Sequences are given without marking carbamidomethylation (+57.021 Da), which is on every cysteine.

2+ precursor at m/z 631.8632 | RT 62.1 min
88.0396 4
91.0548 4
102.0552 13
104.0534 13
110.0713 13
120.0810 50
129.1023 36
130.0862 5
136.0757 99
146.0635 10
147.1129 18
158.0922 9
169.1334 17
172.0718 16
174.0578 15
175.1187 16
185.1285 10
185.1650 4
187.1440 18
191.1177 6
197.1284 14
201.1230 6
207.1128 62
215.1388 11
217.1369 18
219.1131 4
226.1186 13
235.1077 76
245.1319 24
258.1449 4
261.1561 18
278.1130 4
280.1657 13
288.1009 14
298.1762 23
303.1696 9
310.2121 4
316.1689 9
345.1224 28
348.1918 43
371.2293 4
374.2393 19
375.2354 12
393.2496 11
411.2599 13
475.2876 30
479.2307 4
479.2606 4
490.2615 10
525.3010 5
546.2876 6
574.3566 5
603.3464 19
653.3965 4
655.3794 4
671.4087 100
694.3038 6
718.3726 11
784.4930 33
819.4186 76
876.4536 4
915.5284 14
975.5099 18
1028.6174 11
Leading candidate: YALMLPVTLNK (prob. 0.99)
Modifications: none; Formula: C59H99N13O15S; Intensity explained: 65%; Bonds covered: 9 of 10; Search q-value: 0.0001; Source protein: AP-2 complex subunit alpha (A0A3Q0KHN0); Observed mass: 1261.712 Da
Peak annotations:
88.0396 4 unknown
91.0548 4 unknown
102.0552 13 unknown
104.0534 13 imm. M
110.0713 13 unknown
120.0810 50 unknown
129.1023 36 y1-H2O
130.0862 5 y1-NH3
136.0757 99 imm. Y
146.0635 10 unknown
147.1129 18 y1
158.0922 9 unknown
169.1334 17 internal-PV-CO
172.0718 16 unknown
174.0578 15 unknown
175.1187 16 unknown
185.1285 10 internal-AL
185.1650 4 unknown
187.1440 18 internal-TL-CO
191.1177 6 unknown
197.1284 14 internal-PV
201.1230 6 internal-VT
207.1128 62 a2
215.1388 11 internal-TL
217.1369 18 internal-LM-CO
219.1131 4 unknown
226.1186 13 unknown
235.1077 76 b2
245.1319 24 internal-LM
258.1449 4 unknown
261.1561 18 y2
278.1130 4 unknown
280.1657 13 internal-PVT-H2O
288.1009 14 unknown
298.1762 23 internal-PVT
303.1696 9 unknown
310.2121 4 internal-LPV
316.1689 9 internal-ALM
345.1224 28 unknown
348.1918 43 b3
371.2293 4 unknown
374.2393 19 y3
375.2354 12 unknown
393.2496 11 unknown
411.2599 13 internal-LPVT
475.2876 30 y4
479.2307 4 b4
479.2606 4 unknown
490.2615 10 unknown
525.3010 5 internal-PVTLN
546.2876 6 unknown
574.3566 5 y5
603.3464 19 unknown
653.3965 4 y6-H2O
655.3794 4 unknown
671.4087 100 y6
694.3038 6 unknown
718.3726 11 unknown
784.4930 33 y7
819.4186 76 unknown
876.4536 4 unknown
915.5284 14 y8
975.5099 18 unknown
1028.6174 11 y9

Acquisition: The sample was prepared from Schistosoma mansoni. Conditions of this sample: material: esophageal fragment; time: adult, 45 days after mouse infection. The digesting enzyme was trypsin.